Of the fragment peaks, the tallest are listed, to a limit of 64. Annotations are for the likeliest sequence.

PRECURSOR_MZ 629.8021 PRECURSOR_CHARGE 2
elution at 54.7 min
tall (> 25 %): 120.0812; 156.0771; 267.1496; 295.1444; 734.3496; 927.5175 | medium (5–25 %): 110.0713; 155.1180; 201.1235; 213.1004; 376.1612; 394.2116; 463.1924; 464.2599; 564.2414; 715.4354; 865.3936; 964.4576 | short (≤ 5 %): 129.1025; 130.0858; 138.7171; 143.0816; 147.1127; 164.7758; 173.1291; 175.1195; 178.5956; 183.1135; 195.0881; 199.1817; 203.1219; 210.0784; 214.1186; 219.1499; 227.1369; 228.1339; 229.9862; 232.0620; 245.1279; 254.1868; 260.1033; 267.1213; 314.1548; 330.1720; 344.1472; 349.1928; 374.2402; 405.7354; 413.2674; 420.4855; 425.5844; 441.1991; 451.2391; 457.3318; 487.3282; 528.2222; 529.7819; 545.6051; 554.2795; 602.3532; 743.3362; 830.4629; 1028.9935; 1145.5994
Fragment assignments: y1 +H (156.0771), y2 +G (213.1004), y3 +Y (376.1612), y4 +S (463.1924), y5 +T (564.2414), y7 +GI (734.3496), y8 +M (865.3936), y9 +V (964.4576), b2 +FF (295.1444), b3 +V (394.2116), y2-H2O (195.0881), a2 (267.1496), immonium H (110.0713), immonium F (120.0812)
Peptide candidates:
* FFVMGITSYGH (prob. 0.99)
Formula: C60H83N13O15S | Precursor error: +3.5 ppm | Backbone bonds with an ion: 8 of 10 | Source protein: Transmembrane protease serine 12 (TMPRSS12, Q86WS5) | Residues: 282-292 | Neutral mass: 1257.590 Da

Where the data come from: The sample under study is from Homo sapiens. How were the ions fragmented? By HCD.